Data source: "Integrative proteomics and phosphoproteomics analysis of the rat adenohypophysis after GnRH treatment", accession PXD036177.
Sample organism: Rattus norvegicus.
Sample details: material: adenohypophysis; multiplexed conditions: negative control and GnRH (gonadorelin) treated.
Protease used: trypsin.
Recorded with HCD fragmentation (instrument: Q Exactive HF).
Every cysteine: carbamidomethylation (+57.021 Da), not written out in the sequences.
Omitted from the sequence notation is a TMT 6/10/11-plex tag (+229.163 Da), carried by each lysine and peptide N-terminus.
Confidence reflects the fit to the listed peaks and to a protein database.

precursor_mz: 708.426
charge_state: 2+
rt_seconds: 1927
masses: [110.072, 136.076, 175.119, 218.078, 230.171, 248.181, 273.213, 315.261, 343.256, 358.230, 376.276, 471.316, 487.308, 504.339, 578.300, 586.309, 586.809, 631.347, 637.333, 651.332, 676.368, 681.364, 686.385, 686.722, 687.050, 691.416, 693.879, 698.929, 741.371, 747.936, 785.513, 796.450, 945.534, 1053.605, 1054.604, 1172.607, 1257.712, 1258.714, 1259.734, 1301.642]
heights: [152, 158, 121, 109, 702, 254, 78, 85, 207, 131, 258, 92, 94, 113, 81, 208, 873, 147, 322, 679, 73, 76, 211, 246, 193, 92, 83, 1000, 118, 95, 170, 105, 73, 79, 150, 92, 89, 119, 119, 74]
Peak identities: whole tag = 230.171, y(1) = 376.276, y(5) = 785.513, b(3) = 631.347, b(1) = 358.230, y(2) = 504.339, y(2)-NH3 = 487.308, b(2) = 471.316, y(6) = 945.534
Proposed peptides:
1. QLCPAIQK, probable, 90%
Modifications: only the fixed ones; Monoisotopic mass: 1414.8372 Da; Bond coverage: 5 of 7; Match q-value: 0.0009; Protein match: 5'-(N(7)-methylguanosine 5'-triphospho)-[mRNA] hydrolase (Dcp1b, D3ZZJ7)